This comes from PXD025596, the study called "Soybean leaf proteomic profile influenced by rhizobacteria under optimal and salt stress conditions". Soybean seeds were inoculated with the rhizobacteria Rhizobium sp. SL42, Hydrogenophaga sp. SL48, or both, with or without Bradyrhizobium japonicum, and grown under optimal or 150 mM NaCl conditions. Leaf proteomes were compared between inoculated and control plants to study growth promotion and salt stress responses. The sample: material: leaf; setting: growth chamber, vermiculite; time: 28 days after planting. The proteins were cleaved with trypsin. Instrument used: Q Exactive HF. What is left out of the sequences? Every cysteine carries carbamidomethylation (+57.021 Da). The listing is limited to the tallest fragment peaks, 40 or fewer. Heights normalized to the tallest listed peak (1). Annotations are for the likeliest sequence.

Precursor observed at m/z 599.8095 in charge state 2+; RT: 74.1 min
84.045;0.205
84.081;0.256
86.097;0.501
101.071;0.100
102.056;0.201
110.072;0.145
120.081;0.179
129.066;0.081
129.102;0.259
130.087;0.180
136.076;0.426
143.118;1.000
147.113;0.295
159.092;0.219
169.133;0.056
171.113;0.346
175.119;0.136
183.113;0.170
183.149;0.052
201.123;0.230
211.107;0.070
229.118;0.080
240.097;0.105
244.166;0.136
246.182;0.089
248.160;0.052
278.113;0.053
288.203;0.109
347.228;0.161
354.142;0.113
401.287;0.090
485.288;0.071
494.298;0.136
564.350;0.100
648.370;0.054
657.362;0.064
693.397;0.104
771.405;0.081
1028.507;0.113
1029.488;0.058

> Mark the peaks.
{"147.113": "y_1 +K", "246.182": "y_2 +V", "347.228": "y_3 +T", "494.298": "y_4 +F", "657.362": "y_5 +Y", "771.405": "y_6 +N", "1028.507": "y_8 +EQ", "171.113": "b_2 +AV", "129.102": "y_1-H2O", "130.087": "y_1-NH3", "143.118": "a_2", "183.113": "TV-H2O internal", "201.123": "TV internal", "211.107": "VE-H2O internal", "229.118": "VE internal", "278.113": "NY internal", "84.045": "Imm-E-H2O", "84.081": "Imm-K-NH3", "101.071": "Imm-Q", "102.056": "Imm-E", "120.081": "Imm-F", "136.076": "Imm-Y"}

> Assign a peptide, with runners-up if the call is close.
  AVEQNYFTVK [99%]

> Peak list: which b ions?
b2.

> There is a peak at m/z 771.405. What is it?
The peak at m/z 771.405 comes from y_6, that is, the last 6 residues (NYFTVK), charge 1+.

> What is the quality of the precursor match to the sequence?
Calc. m/z 599.8088, error +1.2 ppm.